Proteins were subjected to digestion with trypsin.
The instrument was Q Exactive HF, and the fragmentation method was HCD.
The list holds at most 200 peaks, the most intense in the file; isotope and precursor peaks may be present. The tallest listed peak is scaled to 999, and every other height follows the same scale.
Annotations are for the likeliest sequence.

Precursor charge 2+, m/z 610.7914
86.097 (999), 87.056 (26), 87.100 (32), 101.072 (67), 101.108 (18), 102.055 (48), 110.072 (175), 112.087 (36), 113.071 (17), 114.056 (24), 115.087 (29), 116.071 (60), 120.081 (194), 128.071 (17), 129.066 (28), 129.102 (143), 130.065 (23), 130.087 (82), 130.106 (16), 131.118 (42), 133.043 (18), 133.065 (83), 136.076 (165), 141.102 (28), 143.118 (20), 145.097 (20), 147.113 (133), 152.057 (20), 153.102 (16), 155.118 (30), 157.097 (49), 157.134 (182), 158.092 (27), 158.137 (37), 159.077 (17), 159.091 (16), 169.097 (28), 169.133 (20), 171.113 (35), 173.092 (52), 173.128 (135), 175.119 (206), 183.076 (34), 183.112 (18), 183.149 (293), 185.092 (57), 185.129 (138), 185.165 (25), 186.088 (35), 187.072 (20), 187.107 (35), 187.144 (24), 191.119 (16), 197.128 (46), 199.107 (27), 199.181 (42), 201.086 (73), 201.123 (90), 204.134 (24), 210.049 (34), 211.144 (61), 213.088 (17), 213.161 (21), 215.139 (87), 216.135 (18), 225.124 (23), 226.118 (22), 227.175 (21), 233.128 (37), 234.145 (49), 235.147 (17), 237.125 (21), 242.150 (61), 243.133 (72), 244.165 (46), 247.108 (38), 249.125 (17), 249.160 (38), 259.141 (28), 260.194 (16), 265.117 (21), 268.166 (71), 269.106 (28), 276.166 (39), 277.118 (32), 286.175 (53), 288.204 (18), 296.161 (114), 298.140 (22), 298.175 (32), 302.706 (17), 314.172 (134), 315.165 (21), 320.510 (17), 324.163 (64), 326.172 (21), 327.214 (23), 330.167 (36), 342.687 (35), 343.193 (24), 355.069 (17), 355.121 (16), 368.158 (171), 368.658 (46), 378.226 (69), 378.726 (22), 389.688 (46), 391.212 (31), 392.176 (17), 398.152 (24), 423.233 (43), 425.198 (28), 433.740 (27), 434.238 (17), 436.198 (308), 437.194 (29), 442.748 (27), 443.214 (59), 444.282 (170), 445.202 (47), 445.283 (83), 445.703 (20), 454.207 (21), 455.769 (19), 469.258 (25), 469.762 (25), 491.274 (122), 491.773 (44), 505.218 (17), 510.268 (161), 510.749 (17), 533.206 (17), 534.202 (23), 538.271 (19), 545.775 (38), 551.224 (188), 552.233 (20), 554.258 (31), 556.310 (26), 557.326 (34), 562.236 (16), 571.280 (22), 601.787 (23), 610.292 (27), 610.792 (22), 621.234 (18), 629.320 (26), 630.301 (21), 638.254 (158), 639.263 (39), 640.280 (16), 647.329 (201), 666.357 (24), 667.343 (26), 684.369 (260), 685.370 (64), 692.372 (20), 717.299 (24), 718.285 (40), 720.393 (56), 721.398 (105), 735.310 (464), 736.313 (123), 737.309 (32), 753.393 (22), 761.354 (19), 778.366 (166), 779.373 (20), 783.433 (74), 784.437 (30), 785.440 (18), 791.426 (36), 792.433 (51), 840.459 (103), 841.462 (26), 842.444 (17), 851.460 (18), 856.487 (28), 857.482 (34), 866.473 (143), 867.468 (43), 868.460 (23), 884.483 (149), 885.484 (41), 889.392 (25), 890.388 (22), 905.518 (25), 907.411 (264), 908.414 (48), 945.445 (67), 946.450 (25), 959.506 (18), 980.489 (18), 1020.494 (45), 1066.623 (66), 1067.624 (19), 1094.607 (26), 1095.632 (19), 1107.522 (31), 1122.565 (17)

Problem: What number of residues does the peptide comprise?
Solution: Peptide length = 10 residues.

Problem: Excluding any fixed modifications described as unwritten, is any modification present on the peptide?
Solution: Yes, list acetylation on the N-terminus.

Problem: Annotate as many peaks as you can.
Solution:
ion	m/z
y1+	175.12
y2+	276.17
y3+	423.23
y4+	510.27
y5+	647.33
y5++	324.16
y6+	778.37
y6++	389.69
y7+	907.41
y7++	454.21
y8+	1020.49
y8++	510.75
y9+	1107.52
y9++	554.26
b1+	114.06
b2+	201.09
b3+	314.17
b4+	443.21
y1-NH3+	158.09
y2-NH3+	259.14
y5-H2O+	629.32
y5-NH3+	630.30
y5-H2O++	315.17
y7-H2O+	889.39
y7-H2O++	445.20
b2-H2O+	183.08
b3-H2O+	296.16
b4-H2O+	425.20
a2+	173.09
a3+	286.18
precursor-H2O++	601.79
precursor++	610.79
internal-SIE	330.17
internal-EMH	398.15
imm L/I	86.10
imm E	102.06
imm H	110.07
imm R-NH3	112.09
imm F	120.08
imm L/I 13C	87.10
y7-H2O++ 13C	445.70
y6+ 13C	779.37
y7-H2O+ 13C	890.39
y7+ 13C	908.41

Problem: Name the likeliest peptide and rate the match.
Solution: [Acetyl]-ASIEMHSFTR, 99%
Probable second peptide in the scan: IGRIEDVTPIPSDC[Carbamidomethyl]TR (3+, m/z 610.31): b2+ 171.11, b3+ 327.21, y3+ 436.20, y4+ 551.22, y5+ 638.25, b6+ 684.37, y6+ 735.31, b7+ 783.43, b8+ 884.48, y8+ 945.45